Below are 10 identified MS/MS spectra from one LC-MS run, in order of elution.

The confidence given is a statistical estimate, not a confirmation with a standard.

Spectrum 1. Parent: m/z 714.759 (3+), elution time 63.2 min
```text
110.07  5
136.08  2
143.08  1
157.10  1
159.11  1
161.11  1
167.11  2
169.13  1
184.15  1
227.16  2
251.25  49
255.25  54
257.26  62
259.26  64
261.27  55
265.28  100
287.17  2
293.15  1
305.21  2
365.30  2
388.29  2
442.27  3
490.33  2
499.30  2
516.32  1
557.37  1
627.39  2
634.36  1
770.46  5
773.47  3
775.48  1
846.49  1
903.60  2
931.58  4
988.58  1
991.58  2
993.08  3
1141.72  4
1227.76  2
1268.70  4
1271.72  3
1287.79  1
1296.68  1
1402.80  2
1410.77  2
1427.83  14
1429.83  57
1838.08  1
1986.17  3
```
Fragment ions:
- 110.07: imm. H
- 136.08: imm. Y
- 305.21: cleaved tag
- 442.27: b(1)
- 499.30: b(2)
- 846.49: b(10)++
- 903.60: a(3)
- 931.58: b(3)
- 1141.72: b(5)
- 1429.83: b(8)
Proposed peptide: [+304.2071]-HGK[+304.2071]PISSNYVK[+304.2071]
Confidence in the match: probable
Other possibilities: none in contention
PTMs: a TMTpro tag on the N-terminus, a TMTpro tag on K3 and a TMTpro tag on K11
Elemental formula: C79[13C]21H163N19[15N]6O25
Calculated mass: 2141.2779 Da
Bonds covered: 6 of 10
Precursor neutral mass: 2141.255 Da

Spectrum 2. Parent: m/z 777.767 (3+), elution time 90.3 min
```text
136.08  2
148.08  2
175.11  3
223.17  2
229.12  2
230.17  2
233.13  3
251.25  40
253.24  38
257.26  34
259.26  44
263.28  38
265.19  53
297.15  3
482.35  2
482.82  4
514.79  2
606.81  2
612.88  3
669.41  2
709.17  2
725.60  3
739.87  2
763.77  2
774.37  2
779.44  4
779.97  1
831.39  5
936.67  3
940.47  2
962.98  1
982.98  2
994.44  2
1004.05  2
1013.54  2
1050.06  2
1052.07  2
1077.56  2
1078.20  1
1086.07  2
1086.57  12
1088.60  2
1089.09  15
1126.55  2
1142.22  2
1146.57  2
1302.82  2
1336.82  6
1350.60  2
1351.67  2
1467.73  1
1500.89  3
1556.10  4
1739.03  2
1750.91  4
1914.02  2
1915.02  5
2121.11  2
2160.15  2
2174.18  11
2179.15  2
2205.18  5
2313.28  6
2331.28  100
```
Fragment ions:
- 136.08: imm. Y
- 482.82: b(3)++
- 612.88: b(5)++
- 669.41: b(6)++
- 774.37: y(7)
- 831.39: y(8)
- 994.44: y(9)
- 1350.60: y(12)-NH3
- 1500.89: b(7)
- 1739.03: b(10)-NH3
- 1914.02: y(14)
- 2331.28: p
Proposed peptide: [+304.2071]-LNK[+304.2071]PYIYGPTSQGER
Confidence in the match: probable
Other possibilities: none in contention
PTMs: a TMTpro tag on the N-terminus and a TMTpro tag on K3
Elemental formula: C93[13C]14H169N23[15N]4O30
Calculated mass: 2330.2880 Da
Bonds covered: 6 of 14
Precursor neutral mass: 2330.279 Da

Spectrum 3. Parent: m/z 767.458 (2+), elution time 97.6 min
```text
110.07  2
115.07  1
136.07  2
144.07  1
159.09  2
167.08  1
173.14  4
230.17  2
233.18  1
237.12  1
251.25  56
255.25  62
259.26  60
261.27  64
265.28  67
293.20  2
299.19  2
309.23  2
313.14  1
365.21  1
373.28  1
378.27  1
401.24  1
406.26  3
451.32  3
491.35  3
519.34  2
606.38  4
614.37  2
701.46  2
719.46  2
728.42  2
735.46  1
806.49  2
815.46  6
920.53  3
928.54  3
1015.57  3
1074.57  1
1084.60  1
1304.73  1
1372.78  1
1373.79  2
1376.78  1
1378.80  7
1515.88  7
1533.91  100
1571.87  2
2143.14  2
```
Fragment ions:
- 136.07: imm. Y
- 406.26: b(1)
- 451.32: y(1)
- 491.35: a(2)
- 519.34: b(2)
- 606.38: b(3)
- 614.37: y(2)
- 701.46: b(4)-H2O
- 719.46: b(4)
- 728.42: y(3)
- 806.49: b(5)
- 815.46: y(4)
- 920.53: b(6)
- 928.54: y(5)
- 1015.57: y(6)
- 1533.91: p
Proposed peptide: [+304.2071]-TISLSNYK[+304.2071]
Confidence in the match: probable
Other possibilities: none in contention
PTMs: a TMTpro tag on the N-terminus and a TMTpro tag on K8
Elemental formula: C57[13C]14H118N12[15N]4O20
Calculated mass: 1532.9059 Da
Bonds covered: 7 of 7
Precursor neutral mass: 1532.901 Da

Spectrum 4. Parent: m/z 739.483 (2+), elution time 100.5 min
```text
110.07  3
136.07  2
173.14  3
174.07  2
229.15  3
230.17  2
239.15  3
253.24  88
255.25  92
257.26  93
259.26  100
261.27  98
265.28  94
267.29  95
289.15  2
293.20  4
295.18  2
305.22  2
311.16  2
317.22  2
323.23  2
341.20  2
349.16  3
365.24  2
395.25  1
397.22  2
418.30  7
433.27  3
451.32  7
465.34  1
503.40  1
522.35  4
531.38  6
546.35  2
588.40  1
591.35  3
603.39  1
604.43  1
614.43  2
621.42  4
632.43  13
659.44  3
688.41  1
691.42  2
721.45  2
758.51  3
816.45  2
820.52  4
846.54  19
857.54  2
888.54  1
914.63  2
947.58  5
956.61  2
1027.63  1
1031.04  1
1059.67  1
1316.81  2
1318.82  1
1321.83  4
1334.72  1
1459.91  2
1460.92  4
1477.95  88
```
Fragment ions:
- 305.22: cleaved tag
- 418.30: b(1)
- 451.32: y(1)
- 503.40: a(2)
- 522.35: y(2)
- 531.38: b(2)
- 604.43: a(3)
- 614.43: b(3)-H2O
- 621.42: y(3)
- 632.43: b(3)
- 846.54: y(5)
- 857.54: b(5)
- 947.58: y(6)
- 956.61: b(6)
- 1027.63: b(7)
- 1477.95: p
Proposed peptide: [+304.2071]-LITPQVAK[+304.2071]
Confidence in the match: probable
Other possibilities: none in contention
PTMs: a TMTpro tag on the N-terminus and a TMTpro tag on K8
Elemental formula: C56[13C]14H122N12[15N]4O17
Calculated mass: 1476.9525 Da
Bonds covered: 6 of 7
Precursor neutral mass: 1476.951 Da

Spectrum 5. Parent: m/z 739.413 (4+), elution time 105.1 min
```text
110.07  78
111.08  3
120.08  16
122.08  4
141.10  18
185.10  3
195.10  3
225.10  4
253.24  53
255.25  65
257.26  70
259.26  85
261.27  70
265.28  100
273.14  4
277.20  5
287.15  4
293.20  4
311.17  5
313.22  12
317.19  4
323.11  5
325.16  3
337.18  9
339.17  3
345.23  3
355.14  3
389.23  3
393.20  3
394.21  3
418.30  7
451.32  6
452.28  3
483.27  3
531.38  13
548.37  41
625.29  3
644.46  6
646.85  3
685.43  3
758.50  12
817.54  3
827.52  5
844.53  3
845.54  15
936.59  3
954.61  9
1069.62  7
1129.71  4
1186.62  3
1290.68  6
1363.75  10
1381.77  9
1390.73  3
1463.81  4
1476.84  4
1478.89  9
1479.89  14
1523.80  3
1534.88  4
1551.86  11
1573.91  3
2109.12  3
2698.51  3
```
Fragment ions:
- 110.07: imm. H
- 111.08: imm. H isotope
- 120.08: imm. F
- 418.30: b(1)
- 451.32: y(1)
- 531.38: b(2)
- 548.37: y(2)
- 644.46: b(3)
- 685.43: y(3)
- 758.50: b(4)
- 817.54: a(5)
- 827.52: b(5)-H2O
- 845.54: b(5)
- 1069.62: b(7)
- 1186.62: y(7)-NH3
- 1290.68: y(8)
- 1363.75: b(11)-H2O
- 1381.77: b(11)
- 1463.81: b(12)-NH3
- 1534.88: b(13)-NH3
- 1551.86: b(13)
Proposed peptide: [+304.2071]-IILNSHSPAGSVAISQQDFHPK[+304.2071]
Confidence in the match: secure
Other possibilities: none in contention
PTMs: a TMTpro tag on the N-terminus and a TMTpro tag on K22
Elemental formula: C120[13C]14H214N32[15N]4O38
Calculated mass: 2953.6271 Da
Bonds covered: 12 of 21
Precursor neutral mass: 2953.623 Da

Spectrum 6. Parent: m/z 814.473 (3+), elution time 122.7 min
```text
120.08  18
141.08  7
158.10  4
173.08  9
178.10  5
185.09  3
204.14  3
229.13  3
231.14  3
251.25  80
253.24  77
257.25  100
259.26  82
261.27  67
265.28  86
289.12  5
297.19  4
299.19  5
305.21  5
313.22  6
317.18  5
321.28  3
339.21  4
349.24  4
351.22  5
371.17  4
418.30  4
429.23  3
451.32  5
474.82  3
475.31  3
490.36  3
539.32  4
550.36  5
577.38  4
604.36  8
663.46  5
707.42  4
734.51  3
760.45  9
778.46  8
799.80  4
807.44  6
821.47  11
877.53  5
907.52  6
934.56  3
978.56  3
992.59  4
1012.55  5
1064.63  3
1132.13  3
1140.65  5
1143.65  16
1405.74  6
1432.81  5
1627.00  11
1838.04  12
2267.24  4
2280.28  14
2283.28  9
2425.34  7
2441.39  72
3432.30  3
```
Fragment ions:
- 120.08: imm. F
- 305.21: cleaved tag
- 418.30: b(1)
- 475.31: y(5)++
- 604.36: b(3)
- 907.52: b(6)
- 978.56: b(7)
- 1012.55: y(16)++
- 1064.63: y(6)
- 1838.04: y(14)
- 2441.39: p
Proposed peptide: [+304.2071]-LADFGVAGQLTDTQIK[+304.2071]R
Confidence in the match: probable
Other possibilities: none in contention
PTMs: a TMTpro tag on the N-terminus and a TMTpro tag on K16
Elemental formula: C96[13C]14H183N25[15N]4O32
Calculated mass: 2440.3935 Da
Bonds covered: 6 of 16
Precursor neutral mass: 2440.397 Da

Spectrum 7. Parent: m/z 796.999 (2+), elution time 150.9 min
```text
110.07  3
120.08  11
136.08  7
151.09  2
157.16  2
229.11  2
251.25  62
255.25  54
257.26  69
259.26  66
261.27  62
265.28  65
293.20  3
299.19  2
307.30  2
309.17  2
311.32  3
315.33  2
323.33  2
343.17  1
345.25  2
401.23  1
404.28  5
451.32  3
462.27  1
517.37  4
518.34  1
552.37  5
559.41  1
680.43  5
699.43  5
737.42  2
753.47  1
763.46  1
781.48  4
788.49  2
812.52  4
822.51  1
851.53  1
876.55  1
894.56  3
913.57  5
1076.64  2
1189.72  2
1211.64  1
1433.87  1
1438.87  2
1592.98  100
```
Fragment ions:
- 120.08: imm. F
- 136.08: imm. Y
- 404.28: b(1)
- 451.32: y(1)
- 517.37: b(2)
- 552.37: y(2)
- 680.43: b(3)
- 699.43: y(3)
- 763.46: b(4)-H2O
- 781.48: b(4)
- 788.49: p-NH3++
- 812.52: y(4)
- 876.55: b(5)-H2O
- 894.56: b(5)
- 913.57: y(5)
- 1076.64: y(6)
- 1189.72: y(7)
- 1592.98: p
Proposed peptide: [+304.2071]-VLYTLFTK[+304.2071]
Confidence in the match: probable
Other possibilities: none in contention
PTMs: a TMTpro tag on the N-terminus and a TMTpro tag on K8
Elemental formula: C65[13C]14H127N11[15N]4O18
Calculated mass: 1591.9835 Da
Bonds covered: 7 of 7
Precursor neutral mass: 1591.983 Da

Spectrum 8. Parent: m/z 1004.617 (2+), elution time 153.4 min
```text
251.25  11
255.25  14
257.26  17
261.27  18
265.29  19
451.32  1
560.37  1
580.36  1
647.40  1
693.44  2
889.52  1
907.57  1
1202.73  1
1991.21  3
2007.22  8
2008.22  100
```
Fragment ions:
- 451.32: y(1)
- 560.37: b(3)
- 580.36: y(2)
- 647.40: b(4)
- 693.44: y(3)
- 889.52: b(7)
- 907.57: y(5)
- 2008.22: p
Proposed peptide: [+304.2071]-AALSGANVLTLIEK[+304.2071]
Confidence in the match: probable
Other possibilities: none in contention
PTMs: a TMTpro tag on the N-terminus and a TMTpro tag on K14
Elemental formula: C78[13C]14H160N18[15N]4O26
Calculated mass: 2007.2225 Da
Bonds covered: 7 of 13
Precursor neutral mass: 2007.219 Da

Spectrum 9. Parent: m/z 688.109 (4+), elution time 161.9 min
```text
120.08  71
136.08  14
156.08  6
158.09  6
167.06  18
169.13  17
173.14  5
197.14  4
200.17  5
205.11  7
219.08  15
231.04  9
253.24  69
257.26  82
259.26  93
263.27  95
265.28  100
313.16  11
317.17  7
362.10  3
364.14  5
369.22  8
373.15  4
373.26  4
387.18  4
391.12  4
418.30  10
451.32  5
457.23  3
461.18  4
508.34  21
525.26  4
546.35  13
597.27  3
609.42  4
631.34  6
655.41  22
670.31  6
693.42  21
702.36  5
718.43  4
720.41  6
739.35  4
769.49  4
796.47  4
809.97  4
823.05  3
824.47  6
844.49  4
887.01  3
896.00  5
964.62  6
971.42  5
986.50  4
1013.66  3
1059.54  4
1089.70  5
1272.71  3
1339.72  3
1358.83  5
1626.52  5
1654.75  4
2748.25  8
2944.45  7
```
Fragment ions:
- 120.08: imm. F
- 418.30: b(1)
- 451.32: y(1)
- 508.34: y(2)
- 546.35: b(2)
- 655.41: y(3)
- 693.42: b(3)
- 796.47: a(4)
- 824.47: b(4)
- 964.62: y(6)
- 1654.75: b(12)
Proposed peptide: [+304.2071]-IQFMC[+57.0215]GEDPSNAMPVIFGK[+304.2071]
Confidence in the match: secure
Other possibilities: none in contention
PTMs: a TMTpro tag on the N-terminus, carbamidomethylation on C5 and a TMTpro tag on K19
Elemental formula: C110[13C]14H195N25[15N]4O34S3
Calculated mass: 2748.3934 Da
Bonds covered: 9 of 18
Precursor neutral mass: 2748.407 Da

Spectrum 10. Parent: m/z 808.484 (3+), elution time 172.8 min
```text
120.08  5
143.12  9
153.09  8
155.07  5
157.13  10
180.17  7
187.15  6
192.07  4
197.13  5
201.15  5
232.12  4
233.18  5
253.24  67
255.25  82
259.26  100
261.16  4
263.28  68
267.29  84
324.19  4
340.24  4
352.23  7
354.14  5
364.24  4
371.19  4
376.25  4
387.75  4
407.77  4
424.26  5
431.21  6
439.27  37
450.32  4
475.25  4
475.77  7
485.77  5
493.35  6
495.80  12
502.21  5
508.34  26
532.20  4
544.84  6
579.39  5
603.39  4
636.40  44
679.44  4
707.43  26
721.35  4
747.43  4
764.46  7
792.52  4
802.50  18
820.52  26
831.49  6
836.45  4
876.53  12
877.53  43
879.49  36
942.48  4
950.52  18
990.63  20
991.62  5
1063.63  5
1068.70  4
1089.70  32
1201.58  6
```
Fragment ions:
- 371.19: int(ALAD)
- 475.77: y(7)++
- 508.34: y(2)
- 579.39: y(3)
- 636.40: y(4)
- 707.43: b(4)
- 747.43: y(5)-NH3
- 764.46: y(5)
- 792.52: a(5)
- 802.50: b(5)-H2O
- 820.52: b(5)
- 877.53: b(6)
- 879.49: y(6)
- 950.52: y(7)
- 990.63: b(7)
- 1063.63: y(8)
- 1089.70: b(8)
Proposed peptide: [+304.2071]-SLTTLGLVISALADQGAGK[+304.2071]
Confidence in the match: secure
Other possibilities: none in contention
PTMs: a TMTpro tag on the N-terminus and a TMTpro tag on K19
Elemental formula: C95[13C]14H189N23[15N]4O33
Calculated mass: 2422.4292 Da
Bonds covered: 12 of 18
Precursor neutral mass: 2422.430 Da

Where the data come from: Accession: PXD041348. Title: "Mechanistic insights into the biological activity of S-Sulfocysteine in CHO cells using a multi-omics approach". The analysed material came from Cricetulus griseus. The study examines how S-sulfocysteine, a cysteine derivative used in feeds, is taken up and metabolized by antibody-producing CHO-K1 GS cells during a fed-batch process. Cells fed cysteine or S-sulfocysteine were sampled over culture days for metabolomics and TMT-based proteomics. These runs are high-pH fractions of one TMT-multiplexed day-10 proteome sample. The sample: run type: fraction series; strain: CHO-K1 GS; material: cells; extract: tryptic peptides, high pH reversed-phase fraction; fraction: fraction 4. Enzymatic digestion was performed using trypsin. Instrument | timsTOF Pro.